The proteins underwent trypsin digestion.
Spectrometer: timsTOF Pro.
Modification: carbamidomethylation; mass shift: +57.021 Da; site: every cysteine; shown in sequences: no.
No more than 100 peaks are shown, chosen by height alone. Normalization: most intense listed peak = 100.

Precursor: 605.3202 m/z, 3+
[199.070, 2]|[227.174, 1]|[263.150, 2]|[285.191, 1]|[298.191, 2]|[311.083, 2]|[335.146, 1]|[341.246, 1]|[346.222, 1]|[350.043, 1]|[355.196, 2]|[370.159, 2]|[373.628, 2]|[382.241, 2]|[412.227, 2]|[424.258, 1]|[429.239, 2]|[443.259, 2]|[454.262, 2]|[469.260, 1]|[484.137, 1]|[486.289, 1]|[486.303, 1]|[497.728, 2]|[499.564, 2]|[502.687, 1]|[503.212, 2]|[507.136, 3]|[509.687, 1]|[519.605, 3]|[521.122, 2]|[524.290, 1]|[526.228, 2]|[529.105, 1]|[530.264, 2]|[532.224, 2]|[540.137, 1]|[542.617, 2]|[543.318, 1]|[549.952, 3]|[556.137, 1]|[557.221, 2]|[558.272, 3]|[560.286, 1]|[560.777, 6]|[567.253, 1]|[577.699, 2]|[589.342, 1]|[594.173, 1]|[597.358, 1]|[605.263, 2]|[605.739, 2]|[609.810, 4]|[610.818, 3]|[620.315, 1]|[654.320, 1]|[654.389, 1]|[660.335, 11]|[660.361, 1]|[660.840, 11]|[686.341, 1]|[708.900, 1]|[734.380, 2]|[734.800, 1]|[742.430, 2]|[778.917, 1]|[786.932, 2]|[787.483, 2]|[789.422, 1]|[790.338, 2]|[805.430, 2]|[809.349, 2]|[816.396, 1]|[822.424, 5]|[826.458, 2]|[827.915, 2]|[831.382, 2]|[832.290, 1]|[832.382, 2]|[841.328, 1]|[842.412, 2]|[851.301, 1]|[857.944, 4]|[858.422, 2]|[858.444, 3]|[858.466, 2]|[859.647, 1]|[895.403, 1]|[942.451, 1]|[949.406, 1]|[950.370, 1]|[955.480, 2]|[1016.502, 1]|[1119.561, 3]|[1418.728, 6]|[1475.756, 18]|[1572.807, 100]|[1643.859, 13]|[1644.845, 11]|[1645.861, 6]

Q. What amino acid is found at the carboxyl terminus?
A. Arginine (R).

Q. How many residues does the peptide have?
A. Residue count: 18.

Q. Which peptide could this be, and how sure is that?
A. VAAPGVTVFDDGSIPGRR - high, 99%

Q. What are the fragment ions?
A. y15 1572.807, y14 1475.756, y16 1643.859, y12(2+)+i 660.840, y12(2+) 660.335, y13 1418.728, y16(2+) 822.424, y11(2+) 609.810, y17(2+) 857.944, y17(2+)+i 858.444, y10 1119.561, y8(2+) 429.239, internal PGVTV 454.262, internal PGVT 355.196, y7 742.430, y10(2+) 560.286